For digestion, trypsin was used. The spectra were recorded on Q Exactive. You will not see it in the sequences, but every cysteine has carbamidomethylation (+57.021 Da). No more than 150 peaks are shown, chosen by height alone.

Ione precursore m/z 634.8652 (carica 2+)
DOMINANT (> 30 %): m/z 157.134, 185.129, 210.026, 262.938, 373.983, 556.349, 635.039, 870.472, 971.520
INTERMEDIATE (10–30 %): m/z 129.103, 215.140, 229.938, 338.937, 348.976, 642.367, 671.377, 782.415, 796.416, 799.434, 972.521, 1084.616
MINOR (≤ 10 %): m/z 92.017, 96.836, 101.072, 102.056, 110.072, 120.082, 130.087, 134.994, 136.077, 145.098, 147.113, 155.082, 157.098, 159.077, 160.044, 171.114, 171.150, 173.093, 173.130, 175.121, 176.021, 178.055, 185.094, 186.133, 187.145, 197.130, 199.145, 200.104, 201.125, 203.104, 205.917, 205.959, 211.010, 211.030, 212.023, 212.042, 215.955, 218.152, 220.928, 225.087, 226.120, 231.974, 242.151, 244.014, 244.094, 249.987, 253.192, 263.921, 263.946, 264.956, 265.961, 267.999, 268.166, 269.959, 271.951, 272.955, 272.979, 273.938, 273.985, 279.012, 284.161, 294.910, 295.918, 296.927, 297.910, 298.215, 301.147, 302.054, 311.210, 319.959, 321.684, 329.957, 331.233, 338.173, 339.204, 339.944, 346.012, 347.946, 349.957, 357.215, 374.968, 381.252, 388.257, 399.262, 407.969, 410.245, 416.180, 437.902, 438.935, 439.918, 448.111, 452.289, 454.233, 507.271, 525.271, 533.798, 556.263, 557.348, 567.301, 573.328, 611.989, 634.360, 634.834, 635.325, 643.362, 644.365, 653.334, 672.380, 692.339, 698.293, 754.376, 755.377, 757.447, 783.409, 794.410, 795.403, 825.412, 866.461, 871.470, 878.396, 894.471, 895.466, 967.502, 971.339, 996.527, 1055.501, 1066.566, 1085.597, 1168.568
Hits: {"ALITAQDPAGLAK": "99%"}
Modified residues: none
Molecular formula: C56H97N15O18
Precursor error: +1.8 ppm
Backbone bonds with an ion: 10 of 12
Order taken from the database: A1-L2, P8-A9
Fragment ions:
147.113  y1
218.152  y2
331.233  y3
388.257  y4
556.349  y6
671.377  y7
799.434  y8
870.472  y9
971.520  y10
1084.616  y11
185.129  b2
298.215  b3
399.262  b4
129.103  y1-H2O
130.087  y1-NH3
201.125  y2-NH3
782.415  y8-NH3
533.798  y11-H2O(2+)
381.252  b4-H2O
452.289  b5-H2O
157.134  a2
226.120  int. PAG
242.151  int. AGL
339.204  int. PAGL
410.245  int. PAGLA
416.180  int. TAQD
101.072  Imm-Q
186.133  b2+i
557.348  y6+i
672.380  y7+i
871.470  y9+i
972.521  y10+i